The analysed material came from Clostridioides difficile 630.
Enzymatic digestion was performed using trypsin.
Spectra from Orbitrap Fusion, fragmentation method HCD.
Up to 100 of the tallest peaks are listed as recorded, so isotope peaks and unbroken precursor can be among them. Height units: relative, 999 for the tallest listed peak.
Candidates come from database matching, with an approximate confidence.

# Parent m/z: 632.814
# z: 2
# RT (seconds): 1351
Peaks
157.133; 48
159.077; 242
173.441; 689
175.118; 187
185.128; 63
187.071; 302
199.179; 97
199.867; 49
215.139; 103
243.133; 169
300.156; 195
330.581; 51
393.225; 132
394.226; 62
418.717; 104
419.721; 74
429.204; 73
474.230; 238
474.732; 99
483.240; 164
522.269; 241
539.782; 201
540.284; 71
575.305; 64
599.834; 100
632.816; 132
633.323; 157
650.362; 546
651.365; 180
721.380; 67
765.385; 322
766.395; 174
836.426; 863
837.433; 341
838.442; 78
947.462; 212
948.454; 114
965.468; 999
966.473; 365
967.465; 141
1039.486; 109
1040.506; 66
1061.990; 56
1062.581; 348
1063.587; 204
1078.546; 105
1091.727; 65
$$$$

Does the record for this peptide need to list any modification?
No, nothing to report.

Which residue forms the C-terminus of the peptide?
Arginine (R).

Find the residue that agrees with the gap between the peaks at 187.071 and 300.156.
The gap amounts to 113.085; the matching residue is leucine or isoleucine (L/I) at residue mass 113.084.

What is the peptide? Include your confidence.
DAIEADKEAFR (0.99)

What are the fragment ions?
175.12 y1, 393.23 y3, 522.27 y4, 650.36 y5, 765.39 y6, 836.43 y7, 418.72 y7²⁺, 965.47 y8, 483.24 y8²⁺, 1078.55 y9, 539.78 y9²⁺, 575.31 y10²⁺, 187.07 b2, 300.16 b3, 429.20 b4, 947.46 y8-H2O, 948.45 y8-NH3, 474.23 y8-H2O²⁺, 159.08 a2, 632.82 p²⁺, 157.13 int(AI-CO), 185.13 int(AI), 215.14 int(IE-CO), 243.13 int(IE), 394.23 y3+i, 474.73 y8-H2O²⁺+i, 540.28 y9²⁺+i, 633.32 p²⁺+i, 651.37 y5+i, 837.43 y7+i, 838.44 y7+2i, 966.47 y8+i

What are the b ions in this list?
b2, b3 and b4.

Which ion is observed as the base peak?
The ion at m/z 965.468 is y8, corresponding to the last 8 residues (EADKEAFR), charge 1+.

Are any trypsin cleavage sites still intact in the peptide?
1 missed, following K7.

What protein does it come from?
Ornithine cyclodeaminase (CD630_05440, Q188Y6), residues 17 to 27.